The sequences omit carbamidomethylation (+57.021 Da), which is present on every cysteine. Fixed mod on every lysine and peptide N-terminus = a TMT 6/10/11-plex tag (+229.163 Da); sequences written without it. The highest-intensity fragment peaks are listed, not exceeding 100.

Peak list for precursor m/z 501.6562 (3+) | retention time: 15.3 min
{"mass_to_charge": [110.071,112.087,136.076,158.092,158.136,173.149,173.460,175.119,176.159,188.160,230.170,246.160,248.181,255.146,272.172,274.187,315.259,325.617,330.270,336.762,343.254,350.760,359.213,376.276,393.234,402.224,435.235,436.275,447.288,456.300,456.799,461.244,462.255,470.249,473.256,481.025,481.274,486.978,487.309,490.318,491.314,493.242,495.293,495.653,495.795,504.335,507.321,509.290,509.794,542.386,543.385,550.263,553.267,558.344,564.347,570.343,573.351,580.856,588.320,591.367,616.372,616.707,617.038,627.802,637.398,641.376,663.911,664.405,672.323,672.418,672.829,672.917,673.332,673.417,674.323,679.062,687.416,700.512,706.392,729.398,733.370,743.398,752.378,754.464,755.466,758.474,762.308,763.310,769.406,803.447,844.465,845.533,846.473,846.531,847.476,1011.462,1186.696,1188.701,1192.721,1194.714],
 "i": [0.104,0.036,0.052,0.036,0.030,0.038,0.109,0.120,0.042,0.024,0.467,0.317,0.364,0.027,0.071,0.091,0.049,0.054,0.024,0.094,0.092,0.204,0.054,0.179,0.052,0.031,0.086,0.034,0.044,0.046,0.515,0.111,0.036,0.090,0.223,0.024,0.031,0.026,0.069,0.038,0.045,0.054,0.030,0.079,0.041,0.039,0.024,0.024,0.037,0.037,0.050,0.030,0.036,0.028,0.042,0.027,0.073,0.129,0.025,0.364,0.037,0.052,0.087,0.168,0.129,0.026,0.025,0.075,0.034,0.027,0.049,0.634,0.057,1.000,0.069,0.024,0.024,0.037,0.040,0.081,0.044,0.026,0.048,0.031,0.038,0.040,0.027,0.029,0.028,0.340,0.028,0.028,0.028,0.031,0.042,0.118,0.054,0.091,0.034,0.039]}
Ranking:
#1 LKPDTNK	99%
Modifications: only the fixed ones | Elemental formula: C59[13C]12H122N13[15N]3O18 | Precursor error: +2.1 ppm | Intensity explained: 30% | Backbone bonds with an ion: 6 of 6 | Neutral mass: 1501.947 Da
Peak labels: b4(2+) at 456.80 | cleaved tag at 230.17 | y3 at 591.37 | y5 at 803.45 | b2(2+) at 350.76 | y1 at 376.28 | y6(2+) at 580.86 | b1 at 343.25 | p-18(3+) at 495.65 | y3-18 at 573.35 | a1 at 315.26 | b6(2+) at 564.35 | y4 at 706.39 | y2 at 490.32 | b2 at 700.51 | y5(2+) at 402.22 | int(KPD) at 570.34 | b5(2+) at 507.32

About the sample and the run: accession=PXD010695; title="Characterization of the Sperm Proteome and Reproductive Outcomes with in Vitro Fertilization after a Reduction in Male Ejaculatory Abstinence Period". The biological source of the sample is Homo sapiens. Sample details: material: sperm from semen; clinical group: normal. Cleaved with trypsin. The instrument was Orbitrap Fusion, and the fragmentation method was HCD.